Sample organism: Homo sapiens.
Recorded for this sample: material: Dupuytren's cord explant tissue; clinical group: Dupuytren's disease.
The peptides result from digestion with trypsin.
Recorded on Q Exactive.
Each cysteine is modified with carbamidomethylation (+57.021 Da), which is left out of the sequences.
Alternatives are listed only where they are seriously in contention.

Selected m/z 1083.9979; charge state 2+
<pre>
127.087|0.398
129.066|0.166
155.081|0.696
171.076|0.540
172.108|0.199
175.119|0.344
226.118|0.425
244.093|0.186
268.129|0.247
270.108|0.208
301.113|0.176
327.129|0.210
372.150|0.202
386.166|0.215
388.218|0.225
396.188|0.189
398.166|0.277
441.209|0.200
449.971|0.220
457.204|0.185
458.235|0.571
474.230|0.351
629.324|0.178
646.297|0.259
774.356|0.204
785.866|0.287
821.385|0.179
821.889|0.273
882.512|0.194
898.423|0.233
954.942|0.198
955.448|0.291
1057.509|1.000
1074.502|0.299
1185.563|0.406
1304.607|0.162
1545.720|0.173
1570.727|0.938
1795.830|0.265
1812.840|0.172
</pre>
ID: GDAGAPGAP[Oxidation]GSQGAP[Oxidation]GLQGMPGER - very low, 35%
Neutral mass: 2165.981 Da
Interpreted peaks:
<pre>
127.087|0.398 internal PG-CO
129.066|0.166 internal AG
155.081|0.696 internal PG
171.076|0.540 internal P[Oxidation]G
172.108|0.199 ?
175.119|0.344 y1
226.118|0.425 internal GAP
244.093|0.186 b3
268.129|0.247 ?
270.108|0.208 ?
301.113|0.176 b4
327.129|0.210 ?
372.150|0.202 b5
386.166|0.215 internal P[Oxidation]GSQ
388.218|0.225 ?
396.188|0.189 internal PGAP[Oxidation]G
398.166|0.277 ?
441.209|0.200 y4-NH3
449.971|0.220 ?
457.204|0.185 ?
458.235|0.571 y4
474.230|0.351 ?
629.324|0.178 ?
646.297|0.259 y6
774.356|0.204 y7
785.866|0.287 y16²⁺
821.385|0.179 y17²⁺
821.889|0.273 y17²⁺ isotope
882.512|0.194 ?
898.423|0.233 y19²⁺
954.942|0.198 ?
955.448|0.291 ?
1057.509|1.000 y10
1074.502|0.299 ?
1185.563|0.406 y12
1304.607|0.162 ?
1545.720|0.173 ?
1570.727|0.938 y16
1795.830|0.265 y19
1812.840|0.172 ?
</pre>